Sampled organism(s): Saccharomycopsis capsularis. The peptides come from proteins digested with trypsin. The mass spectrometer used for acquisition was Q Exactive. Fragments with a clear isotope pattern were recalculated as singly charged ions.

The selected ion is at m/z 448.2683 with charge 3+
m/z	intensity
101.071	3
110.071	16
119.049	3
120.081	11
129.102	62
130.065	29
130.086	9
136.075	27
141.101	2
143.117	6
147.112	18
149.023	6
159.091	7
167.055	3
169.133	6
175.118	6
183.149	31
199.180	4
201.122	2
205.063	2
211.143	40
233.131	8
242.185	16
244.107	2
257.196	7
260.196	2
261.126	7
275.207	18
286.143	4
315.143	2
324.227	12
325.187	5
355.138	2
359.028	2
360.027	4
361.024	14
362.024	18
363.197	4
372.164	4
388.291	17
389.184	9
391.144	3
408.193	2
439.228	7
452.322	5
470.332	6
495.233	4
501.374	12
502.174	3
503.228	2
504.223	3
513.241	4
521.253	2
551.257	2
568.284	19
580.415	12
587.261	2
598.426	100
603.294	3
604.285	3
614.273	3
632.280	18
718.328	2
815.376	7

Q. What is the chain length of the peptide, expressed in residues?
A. It has 11 residues.

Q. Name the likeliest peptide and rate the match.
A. M[+15.9949]LQWGIPLIKK, firm

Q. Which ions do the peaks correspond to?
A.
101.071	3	imm. Q
110.071	16	?
119.049	3	?
120.081	11	?
129.102	62	y(1)-H2O
130.065	29	?
130.086	9	y(1)-NH3
136.075	27	?
141.101	2	?
143.117	6	?
147.112	18	y(1)
149.023	6	?
159.091	7	imm. W
167.055	3	?
169.133	6	?
175.118	6	?
183.149	31	?
199.180	4	?
201.122	2	?
205.063	2	?
211.143	40	?
233.131	8	a(2)
242.185	16	?
244.107	2	?
257.196	7	y(2)-H2O
260.196	2	?
261.126	7	b(2)
275.207	18	y(2)
286.143	4	?
315.143	2	?
324.227	12	internal-IPL
325.187	5	b(3)-CH4SO
355.138	2	?
359.028	2	?
360.027	4	?
361.024	14	?
362.024	18	?
363.197	4	?
372.164	4	internal-QWG
388.291	17	y(3)
389.184	9	b(3)
391.144	3	?
408.193	2	?
439.228	7	?
452.322	5	internal-PLIK
470.332	6	?
495.233	4	?
501.374	12	y(4)
502.174	3	?
503.228	2	?
504.223	3	?
513.241	4	?
521.253	2	?
551.257	2	?
568.284	19	b(5)-CH4SO
580.415	12	?
587.261	2	?
598.426	100	y(5)
603.294	3	?
604.285	3	a(5)
614.273	3	b(5)-H2O
632.280	18	b(5)
718.328	2	?
815.376	7	?

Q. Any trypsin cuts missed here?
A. 1 in total, after K10.

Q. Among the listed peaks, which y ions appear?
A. y1, y2, y3, y4 and y5.

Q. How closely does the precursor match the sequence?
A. m/z (calc) = 448.2687; error = -0.9 ppm.

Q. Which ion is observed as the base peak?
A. The peak at m/z 598.426 belongs to y(5), i.e. the last 5 residues (PLIKK), charge 1+.